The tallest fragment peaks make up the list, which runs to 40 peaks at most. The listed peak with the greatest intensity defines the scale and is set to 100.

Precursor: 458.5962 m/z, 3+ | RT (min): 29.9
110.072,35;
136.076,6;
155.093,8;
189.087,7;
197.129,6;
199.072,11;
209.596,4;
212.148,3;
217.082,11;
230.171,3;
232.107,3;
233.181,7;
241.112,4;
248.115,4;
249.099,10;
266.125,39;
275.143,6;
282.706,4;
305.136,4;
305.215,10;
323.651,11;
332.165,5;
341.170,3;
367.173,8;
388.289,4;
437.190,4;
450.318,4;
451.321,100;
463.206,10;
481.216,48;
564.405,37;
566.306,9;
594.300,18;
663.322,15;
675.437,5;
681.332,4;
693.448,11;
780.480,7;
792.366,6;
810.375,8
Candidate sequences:
  HQTNISELK[TMTpro], 0.99
Mods: a TMTpro tag on K9; Elemental formula: C53[13C]7H101N15[15N]2O19; Error: +2.4 ppm; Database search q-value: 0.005; Protein match: Band 4.1-like protein 3 (Epb41l3, Q9WV92); Neutral mass: 1372.767 Da; Residues the ladder does not order: H1-Q2
Interpreted peaks:
ion	m/z
H immonium	110.072
int(SE-28)	189.087
int(SE-18)	199.072
int(SE)	217.082
b4-18(2+)	232.107
b4(2+)	241.112
b2-18	248.115
b2-17	249.099
b2	266.125
y2(2+)	282.706
intact tag	305.215
b6-18(2+)	332.165
b6(2+)	341.170
b3	367.173
y1	451.321
b4-18	463.206
b4	481.216
y2	564.405
a5	566.306
b5	594.300
b6-18	663.322
y3-18	675.437
b6	681.332
y3	693.448
y4	780.480
b7-18	792.366
b7	810.375

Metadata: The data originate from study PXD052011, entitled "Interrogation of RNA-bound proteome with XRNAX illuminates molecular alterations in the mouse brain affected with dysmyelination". This sample is of Mus musculus origin. The sample: material: whole brain. The digesting enzyme was trypsin. Instrument used: Q Exactive HF-X. Fragmentation used: HCD.